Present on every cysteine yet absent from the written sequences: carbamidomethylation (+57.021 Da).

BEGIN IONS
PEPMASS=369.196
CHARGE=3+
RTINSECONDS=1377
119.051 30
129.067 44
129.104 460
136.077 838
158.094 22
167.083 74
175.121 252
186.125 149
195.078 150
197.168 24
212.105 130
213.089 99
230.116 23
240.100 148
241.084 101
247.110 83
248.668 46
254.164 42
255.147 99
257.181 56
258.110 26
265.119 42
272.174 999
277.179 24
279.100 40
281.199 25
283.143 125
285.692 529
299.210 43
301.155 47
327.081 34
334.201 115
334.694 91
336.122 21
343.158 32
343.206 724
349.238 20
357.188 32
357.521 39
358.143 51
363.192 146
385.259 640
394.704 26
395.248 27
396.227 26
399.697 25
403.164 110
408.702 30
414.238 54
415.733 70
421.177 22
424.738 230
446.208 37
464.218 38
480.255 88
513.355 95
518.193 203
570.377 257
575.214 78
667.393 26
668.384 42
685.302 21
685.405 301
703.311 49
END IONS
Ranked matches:
1. QEYN(+0.98)GKIPR | 99%
Mods: deamidation on N4
Explained intensity: 78%
Precursor neutral mass: 1104.566 Da
Order not shown by the fragments: Q1-E2
Marked peaks:
immonium Y: 136.077
y1-NH3: 158.094
y1: 175.121
GK internal: 186.125
a2: 230.116
b2-H2O: 240.100
b2-NH3: 241.084
y4-NH3++: 248.668
y2-H2O: 254.164
y2-NH3: 255.147
y4++: 257.181
b2: 258.110
y2: 272.174
y5-NH3++: 277.179
YN(+0.98) internal: 279.100
y5++: 285.692
GKI internal: 299.210
N(+0.98)GK internal: 301.155
y6-NH3++: 334.694
YN(+0.98)G internal: 336.122
y6++: 343.206
parent-H2O+++: 363.192
y3: 385.259
b3-H2O: 403.164
b7-H2O++: 408.702
N(+0.98)GKI internal: 414.238
b3: 421.177
y7++: 424.738
YN(+0.98)GK internal: 464.218
y8-H2O++: 480.255
y4: 513.355
b4-H2O: 518.193
y5: 570.377
b5-H2O: 575.214
y6-NH3: 668.384
y6: 685.405
b6-H2O: 703.311

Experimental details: Organism(s): Homo sapiens. enzyme=trypsin. The peptide ions were fragmented by HCD.